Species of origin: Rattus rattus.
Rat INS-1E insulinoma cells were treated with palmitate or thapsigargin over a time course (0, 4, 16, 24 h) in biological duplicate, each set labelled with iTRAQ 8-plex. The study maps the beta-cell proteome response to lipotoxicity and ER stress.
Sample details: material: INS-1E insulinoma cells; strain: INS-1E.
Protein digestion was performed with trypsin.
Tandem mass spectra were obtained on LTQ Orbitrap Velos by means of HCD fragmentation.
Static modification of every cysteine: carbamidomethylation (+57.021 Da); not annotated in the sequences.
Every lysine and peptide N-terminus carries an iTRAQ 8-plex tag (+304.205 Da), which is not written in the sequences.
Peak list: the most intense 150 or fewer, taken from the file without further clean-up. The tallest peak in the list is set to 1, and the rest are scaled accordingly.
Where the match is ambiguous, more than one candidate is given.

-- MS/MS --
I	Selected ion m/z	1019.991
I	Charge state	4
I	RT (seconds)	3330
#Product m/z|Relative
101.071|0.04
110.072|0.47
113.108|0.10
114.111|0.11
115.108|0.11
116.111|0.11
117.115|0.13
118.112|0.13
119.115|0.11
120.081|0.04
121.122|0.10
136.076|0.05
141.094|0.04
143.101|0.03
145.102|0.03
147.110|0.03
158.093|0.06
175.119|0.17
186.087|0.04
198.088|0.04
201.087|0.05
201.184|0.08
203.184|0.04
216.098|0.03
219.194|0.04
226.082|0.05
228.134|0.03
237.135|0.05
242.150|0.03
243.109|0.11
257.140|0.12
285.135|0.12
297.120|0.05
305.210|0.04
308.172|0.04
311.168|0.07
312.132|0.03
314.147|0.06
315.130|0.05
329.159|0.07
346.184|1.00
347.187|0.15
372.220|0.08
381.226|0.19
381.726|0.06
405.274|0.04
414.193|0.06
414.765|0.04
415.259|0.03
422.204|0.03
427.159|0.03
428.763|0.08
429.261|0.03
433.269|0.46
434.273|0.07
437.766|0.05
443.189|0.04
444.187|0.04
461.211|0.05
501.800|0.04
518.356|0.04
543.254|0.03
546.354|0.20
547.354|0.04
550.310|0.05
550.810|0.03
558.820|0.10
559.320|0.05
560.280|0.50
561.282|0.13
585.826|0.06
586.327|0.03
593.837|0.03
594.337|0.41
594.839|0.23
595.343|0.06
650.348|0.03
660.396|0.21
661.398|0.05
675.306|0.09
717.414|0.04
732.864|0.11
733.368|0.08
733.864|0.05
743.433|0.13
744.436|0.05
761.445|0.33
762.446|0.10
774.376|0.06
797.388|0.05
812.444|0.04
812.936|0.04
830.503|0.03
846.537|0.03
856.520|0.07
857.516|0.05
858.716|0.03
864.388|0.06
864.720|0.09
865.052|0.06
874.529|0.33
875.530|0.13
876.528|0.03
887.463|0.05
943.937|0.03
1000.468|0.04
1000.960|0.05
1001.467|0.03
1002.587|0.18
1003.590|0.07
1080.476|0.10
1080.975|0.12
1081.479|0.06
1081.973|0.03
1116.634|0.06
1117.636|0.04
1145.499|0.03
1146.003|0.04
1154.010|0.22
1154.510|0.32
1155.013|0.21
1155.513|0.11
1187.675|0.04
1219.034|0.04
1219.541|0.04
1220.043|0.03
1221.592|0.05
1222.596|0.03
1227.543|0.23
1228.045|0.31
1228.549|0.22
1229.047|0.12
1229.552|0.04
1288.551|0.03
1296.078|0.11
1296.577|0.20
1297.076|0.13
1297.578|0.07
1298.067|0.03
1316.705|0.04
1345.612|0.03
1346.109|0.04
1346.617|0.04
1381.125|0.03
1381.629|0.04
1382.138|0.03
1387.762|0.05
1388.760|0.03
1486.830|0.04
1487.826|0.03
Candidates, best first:
  QLNTIQNAEAVHFFCNYEESRGNYLVDVDGNR: near certain, 99%
Elemental formula: C169[13C]7H266N51[15N]O58S
Explained intensity: 82%
Bond coverage: 25 of 31
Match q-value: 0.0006
Measured neutral mass: 4075.935 Da
Order not fixed by the main ion series: N16-E18, S20-R21, G22-Y24, G30-N31
Ions assigned: 101.07 immonium Q | 110.07 immonium H | 113.11 reporter ion | 114.11 reporter ion | 115.11 reporter ion | 116.11 reporter ion | 117.12 reporter ion | 118.11 reporter ion | 119.12 reporter ion | 121.12 reporter ion | 136.08 immonium Y | 158.09 y1-NH3 | 175.12 y1 | 186.09 int(NA) | 198.09 int(NT-H2O) | 201.09 int(AE) | 216.10 int(NT) | 228.13 int(LN) | 237.14 int(VH) | 242.15 int(IQ) | 243.11 int(QN) | 257.14 int(HF-CO) | 285.14 int(HF) | 297.12 int(NAE-H2O) | 305.21 tag ion | 308.17 int(AVH) | 314.15 int(QNA) | 315.13 int(NAE) | 329.16 y3-NH3 | 346.18 y3 | 347.19 y3 isotope | 405.27 a1 | 433.27 b1 | 434.27 b1 isotope | 443.19 int(QNAE) | 461.21 y4 | 518.36 a2 | 543.25 y5-NH3 | 546.35 b2 | 547.35 b2 isotope | 560.28 y5 | 561.28 y5 isotope | 660.40 b3 | 661.40 b3 isotope | 675.31 y6 | 732.86 y13 2+ | 733.37 y13 2+ isotope | 733.86 y13 2+ 2nd isotope | 743.43 b4-H2O | 744.44 b4-H2O isotope | 761.45 b4 | 762.45 b4 isotope | 774.38 y7 | 797.39 y14 2+ | 812.44 b12 2+ | 812.94 b12 2+ isotope | 846.54 a5 | 856.52 b5-H2O | 857.52 b5-H2O isotope | 864.39 y21 3+ | 864.72 y21 3+ isotope | 865.05 y21 3+ 2nd isotope | 874.53 b5 | 875.53 b5 isotope | 876.53 b5 2nd isotope | 887.46 y8 | 1000.47 y17 2+ | 1000.96 y17 2+ isotope | 1001.47 y17 2+ 2nd isotope | 1002.59 b6 | 1003.59 b6 isotope | 1080.48 y18 2+ | 1080.98 y18 2+ isotope | 1081.48 y18 2+ 2nd isotope | 1081.97 y18 2+ 3rd isotope | 1116.63 b7 | 1117.64 b7 isotope | 1145.50 y19-NH3 2+ | 1146.00 y19-NH3 2+ isotope | 1154.01 y19 2+ | 1154.51 y19 2+ isotope | 1155.01 y19 2+ 2nd isotope | 1155.51 y19 2+ 3rd isotope | 1187.68 b8 | 1219.03 y20-NH3 2+ | 1219.54 y20-NH3 2+ isotope | 1220.04 y20-NH3 2+ 2nd isotope | 1221.59 y11 | 1222.60 y11 isotope | 1227.54 y20 2+ | 1228.05 y20 2+ isotope | 1228.55 y20 2+ 2nd isotope | 1229.05 y20 2+ 3rd isotope | 1296.08 y21 2+ | 1296.58 y21 2+ isotope | 1297.08 y21 2+ 2nd isotope | 1297.58 y21 2+ 3rd isotope | 1316.71 b9 | 1345.61 y22 2+ | 1346.11 y22 2+ isotope | 1346.62 y22 2+ 2nd isotope | 1381.13 y23 2+ | 1381.63 y23 2+ isotope | 1382.14 y23 2+ 2nd isotope | 1387.76 b10 | 1388.76 b10 isotope | 1486.83 b11 | 1487.83 b11 isotope